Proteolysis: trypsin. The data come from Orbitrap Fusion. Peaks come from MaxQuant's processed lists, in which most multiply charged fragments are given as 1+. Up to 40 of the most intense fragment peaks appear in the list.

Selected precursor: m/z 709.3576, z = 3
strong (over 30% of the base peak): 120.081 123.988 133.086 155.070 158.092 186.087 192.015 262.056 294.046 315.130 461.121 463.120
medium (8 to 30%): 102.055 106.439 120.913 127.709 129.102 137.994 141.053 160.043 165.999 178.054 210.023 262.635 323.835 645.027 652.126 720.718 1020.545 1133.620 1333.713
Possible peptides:
  NAEFMSLAEIEGGIANFGKK [90%]
Modified residues: none
Elemental formula: C94H148N24O30S
Calculated monoisotopic mass: 2125.0514 Da
Error: -0.2 ppm
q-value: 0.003
Order taken from the database: N1-A2, F4-L7, A8-E9, E11-K20
Marked peaks:
102.055,imm E
120.081,imm F
129.102,y1-H2O
158.092,a2
186.087,b2
315.130,b3
1020.545,y10
1133.620,y11
1333.713,y13